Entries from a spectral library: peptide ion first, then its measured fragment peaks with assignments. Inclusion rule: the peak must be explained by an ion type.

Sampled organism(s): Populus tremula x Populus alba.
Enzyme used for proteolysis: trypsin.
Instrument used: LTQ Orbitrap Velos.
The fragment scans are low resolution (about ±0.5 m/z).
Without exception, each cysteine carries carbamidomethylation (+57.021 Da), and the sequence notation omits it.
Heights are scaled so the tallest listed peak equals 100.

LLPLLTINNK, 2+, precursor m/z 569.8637
199.04 12 a2+
227.10 18 b2+
324.21 2 b3+
375.23 7 y3+
409.28 2 a4+
437.34 4 b4+
447.82 3 y8-H2O++
456.87 100 y8++
488.24 7 y4+
550.48 18 b5+
560.98 6 prec-H2O++
589.32 17 y5+
590.39 3 y5+ isotope
651.53 5 b6+
652.46 3 b6+ isotope
702.41 10 y6+
703.42 2 y6+ isotope
746.60 5 b7-H2O+
764.48 5 b7+
912.56 66 y8+
913.59 27 y8+ isotope
Probability: 99%

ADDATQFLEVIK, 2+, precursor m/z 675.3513
260.24 7 y2+
302.19 6 b3+
359.30 9 y3+
373.14 12 b4+
456.22 10 b5-H2O+
474.27 12 b5+
488.27 40 y4+
582.65 12 y10++
584.28 26 b6-H2O+
601.43 21 y5+
602.31 26 b6+
666.16 100 prec-H2O++
748.47 49 y6+
749.56 22 y6+ isotope
845.38 10 b8-NH3+
862.49 27 b8+
863.50 14 b8+ isotope
876.67 29 y7+
877.60 13 y7+ isotope
977.68 40 y8+
978.65 22 y8+ isotope
991.52 12 b9+
1048.75 12 y9+
1072.63 12 b10-H2O+
1090.63 20 b10+
1091.54 9 b10+ isotope
1163.71 7 y10+
1164.77 7 y10+ isotope
1185.71 10 b11-H2O+
1203.64 43 b11+
1204.64 21 b11+ isotope
Probability: 99%

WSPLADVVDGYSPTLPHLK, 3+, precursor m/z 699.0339
246.17 2 a2+
274.13 3 b2+
403.43 4 y7++
456.31 2 a4+
494.20 10 y4+
495.36 3 y4+ isotope
555.34 4 b5+
608.26 63 y17+++
769.47 4 b7+
806.70 12 y15++
874.50 4 y8-H2O+
911.75 100 y17++
955.18 5 y18++
Probability: 99%

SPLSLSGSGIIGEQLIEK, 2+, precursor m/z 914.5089
480.31 19 b5-H2O+
502.34 15 y4+
630.39 13 y5+
711.40 10 b8-H2O+
766.17 10 y15++
768.45 13 b9-H2O+
816.50 100 y7+
817.48 50 y7+ isotope
871.35 19 y17++
899.57 33 b10+
929.70 84 y8+
930.74 38 y8+ isotope
994.72 16 b11-H2O+
1012.63 33 b11+
1013.69 13 b11+ isotope
1042.80 13 y9+
1099.81 44 y10+
1100.79 17 y10+ isotope
1186.82 24 y11+
1187.83 9 y11+ isotope
1198.68 12 b13+
1243.77 51 y12+
1244.76 30 y12+ isotope
1326.81 11 b14+
1330.79 63 y13+
1331.84 43 y13+ isotope
1444.00 10 y14+
1552.99 20 b16+
1554.11 11 b16+ isotope
1681.97 12 b17+
Probability: 99%